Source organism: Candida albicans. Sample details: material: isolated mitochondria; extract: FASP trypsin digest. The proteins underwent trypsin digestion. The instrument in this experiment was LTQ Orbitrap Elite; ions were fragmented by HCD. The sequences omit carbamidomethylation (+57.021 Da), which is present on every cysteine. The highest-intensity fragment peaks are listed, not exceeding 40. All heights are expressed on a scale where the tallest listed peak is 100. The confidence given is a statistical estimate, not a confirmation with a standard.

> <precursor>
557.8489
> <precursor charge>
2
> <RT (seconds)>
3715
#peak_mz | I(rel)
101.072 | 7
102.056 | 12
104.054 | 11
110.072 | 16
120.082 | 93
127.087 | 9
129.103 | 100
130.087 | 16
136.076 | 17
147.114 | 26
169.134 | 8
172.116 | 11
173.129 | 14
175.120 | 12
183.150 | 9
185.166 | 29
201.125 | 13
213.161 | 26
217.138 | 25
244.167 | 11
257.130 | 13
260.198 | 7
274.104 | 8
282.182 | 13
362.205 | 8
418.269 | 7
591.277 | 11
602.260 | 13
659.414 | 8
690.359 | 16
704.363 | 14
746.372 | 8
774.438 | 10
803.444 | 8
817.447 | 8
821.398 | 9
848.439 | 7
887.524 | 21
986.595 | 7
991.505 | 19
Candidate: KVLDGALTGLK (0.90)
Calculated mass: 1113.6758 Da; Intensity explained: 30%; Bonds covered: 7 of 10; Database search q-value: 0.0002; Protein match: 1-acyl-sn-glycerol-3-phosphate acyltransferase (SLC1, Q5AEL8); Organism: Candida albicans; Order taken from the database: G5-L7, T8-G9
Peak identities: y1 147.114; y2 260.198; y4 418.269; y7 659.414; y8 774.438; y9 887.524; y10 986.595; y1-H2O 129.103; y1-NH3 130.087